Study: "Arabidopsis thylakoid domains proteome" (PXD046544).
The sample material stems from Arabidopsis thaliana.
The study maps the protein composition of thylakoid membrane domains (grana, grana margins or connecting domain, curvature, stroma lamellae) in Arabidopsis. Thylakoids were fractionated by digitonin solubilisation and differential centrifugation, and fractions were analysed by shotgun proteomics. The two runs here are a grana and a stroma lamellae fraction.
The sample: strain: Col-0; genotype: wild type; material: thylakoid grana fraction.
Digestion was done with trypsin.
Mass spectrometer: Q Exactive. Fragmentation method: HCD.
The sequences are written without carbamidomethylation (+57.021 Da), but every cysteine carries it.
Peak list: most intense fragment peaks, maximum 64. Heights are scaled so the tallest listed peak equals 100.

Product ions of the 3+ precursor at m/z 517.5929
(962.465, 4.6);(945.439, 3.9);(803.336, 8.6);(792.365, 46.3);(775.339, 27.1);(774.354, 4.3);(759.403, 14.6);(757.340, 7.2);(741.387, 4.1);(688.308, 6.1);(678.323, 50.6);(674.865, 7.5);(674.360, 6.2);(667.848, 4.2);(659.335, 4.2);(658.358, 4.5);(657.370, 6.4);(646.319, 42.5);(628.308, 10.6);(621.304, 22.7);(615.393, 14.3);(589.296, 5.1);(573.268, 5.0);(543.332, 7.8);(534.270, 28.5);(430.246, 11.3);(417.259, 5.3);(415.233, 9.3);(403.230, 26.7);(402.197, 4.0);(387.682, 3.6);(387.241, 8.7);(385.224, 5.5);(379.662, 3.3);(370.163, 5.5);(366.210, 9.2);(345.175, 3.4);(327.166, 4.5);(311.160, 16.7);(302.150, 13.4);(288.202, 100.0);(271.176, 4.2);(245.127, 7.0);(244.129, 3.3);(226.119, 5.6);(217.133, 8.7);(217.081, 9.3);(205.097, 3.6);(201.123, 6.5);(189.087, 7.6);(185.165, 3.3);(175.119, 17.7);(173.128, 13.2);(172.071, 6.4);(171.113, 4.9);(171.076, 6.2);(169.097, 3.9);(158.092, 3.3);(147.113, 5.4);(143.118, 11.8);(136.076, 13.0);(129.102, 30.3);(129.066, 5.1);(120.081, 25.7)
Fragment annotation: y1 +R at 175.119 | y2 +L at 288.202 | y3 +D at 403.230 | y4 +M at 534.270 | y5 +S at 621.304 | y6 +G at 678.323 | y7 +N at 792.365 | y9 +GI at 962.465 | y12++ +KPF at 667.848 | b2 +TD at 217.081 | b3 +K at 345.175 | b5 +PF at 589.296 | b6 +G at 646.319 | b7 +I at 759.403 | y1-NH3 at 158.092 | y2-NH3 at 271.176 | y5-H2O++ at 302.150 | y7-H2O at 774.354 | y7-NH3 at 775.339 | y7-H2O++ at 387.682 | y9-NH3 at 945.439 | y12-NH3++ at 659.335 | b3-H2O at 327.166 | b6-H2O at 628.308 | b7-H2O at 741.387 | a2 at 189.087 | internal GI-CO at 143.118 | internal GI at 171.113 | internal NG at 172.071 | internal FG at 205.097 | internal PF-CO at 217.133 | internal DK at 244.129 | internal PF at 245.127 | internal PFGI at 415.233 | internal KPFG at 430.246 | imm. F at 120.081
Possible peptides:
- TDKPFGINGSMDLR: 99%
Mods: none
Formula: C66H107N19O22S
Theoretical neutral mass: 1549.7559 Da
Error: +0.6 ppm
Intensity explained: 71%
Backbone bonds with an ion: 11 of 13
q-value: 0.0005
Neutral mass: 1549.757 Da
Stretches of unproven order: T1-D2, P4-F5